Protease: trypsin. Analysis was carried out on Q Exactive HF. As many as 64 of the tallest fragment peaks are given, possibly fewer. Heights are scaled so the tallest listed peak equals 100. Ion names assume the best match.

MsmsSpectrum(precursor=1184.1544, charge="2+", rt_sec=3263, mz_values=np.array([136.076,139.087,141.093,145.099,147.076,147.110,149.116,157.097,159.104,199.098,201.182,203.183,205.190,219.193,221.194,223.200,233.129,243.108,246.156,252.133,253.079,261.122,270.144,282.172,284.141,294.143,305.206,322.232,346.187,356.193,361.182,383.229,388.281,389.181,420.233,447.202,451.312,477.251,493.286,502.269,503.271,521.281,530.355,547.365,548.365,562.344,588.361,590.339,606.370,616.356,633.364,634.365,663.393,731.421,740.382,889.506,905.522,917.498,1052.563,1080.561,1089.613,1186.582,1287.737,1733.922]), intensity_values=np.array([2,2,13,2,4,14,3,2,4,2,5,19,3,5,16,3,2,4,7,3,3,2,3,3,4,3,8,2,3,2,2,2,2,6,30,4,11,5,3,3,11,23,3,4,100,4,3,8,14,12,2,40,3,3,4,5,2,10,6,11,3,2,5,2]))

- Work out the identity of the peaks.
  451.312 [y(1)], 548.365 [y(2)], 663.393 [y(3)], 905.522 [y(5)], 1287.737 [y(9)], 1733.922 [y(12)], 420.233 [b(1)], 521.281 [b(2)], 634.365 [b(3)], 731.421 [b(4)], 917.498 [b(5)], 1080.561 [b(6)], 530.355 [y(2)-H2O], 503.271 [b(2)-H2O], 616.356 [b(3)-H2O], 493.286 [a(2)], 606.370 [a(3)], 889.506 [a(5)], 1052.563 [a(6)], 252.133 [int. PAT-H2O], 261.122 [int. YP], 270.144 [int. PAT], 447.202 [int. PWY], 136.076 [immonium Y]

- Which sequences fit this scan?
  (itraq8)-DTLPWYPATILEDPK(itraq8)
Posterior probability: 99%